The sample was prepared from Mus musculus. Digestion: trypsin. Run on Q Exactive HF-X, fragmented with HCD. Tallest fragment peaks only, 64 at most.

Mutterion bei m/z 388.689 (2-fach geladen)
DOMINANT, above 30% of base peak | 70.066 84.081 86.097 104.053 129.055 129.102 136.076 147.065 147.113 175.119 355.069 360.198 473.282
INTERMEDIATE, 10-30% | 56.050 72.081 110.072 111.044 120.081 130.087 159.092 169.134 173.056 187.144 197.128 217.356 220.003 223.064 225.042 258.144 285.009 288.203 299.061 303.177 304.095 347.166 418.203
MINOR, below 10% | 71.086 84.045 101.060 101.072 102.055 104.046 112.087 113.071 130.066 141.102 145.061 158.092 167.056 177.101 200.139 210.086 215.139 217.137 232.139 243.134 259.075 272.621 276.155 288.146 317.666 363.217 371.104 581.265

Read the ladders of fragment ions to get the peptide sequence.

Neutral mass 775.363 Da (precursor m/z 388.689, 2+).

Starting from water plus a proton (19.018), the y series reads from the C-terminus:
y1 175.119: +156.101 = R
y2 232.139: +57.020 = G
y3 303.177: +71.038 = A
y4 360.198: +57.021 = G
y5 473.282: +113.084 = L/I
Remainder from the last y ion to MH+: 303.09 = a gap, left open

b series, N-terminal end first, starting from the mass of a proton (1.007):
b2 173.056: +172.049 = a gap that fits D + G (order open)
b3 304.095: +131.039 = M

So far the sequence reads [gap 172.049]MLGAGR, with masses in place of the unread parts. L = Leu or Ile.

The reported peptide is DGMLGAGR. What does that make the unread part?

172.049: DG, 172.048 by calculation
Total: 775.365 Da calculated, 775.363 Da from the precursor.

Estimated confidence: 0.99
Interpreted peaks:
86.097 → Imm-L/I
104.053 → Imm-M
112.087 → Imm-R-17
145.061 → a2
158.092 → y1-17
173.056 → b2
175.119 → y1
232.139 → y2
303.177 → y3
304.095 → b3
360.198 → y4
473.282 → y5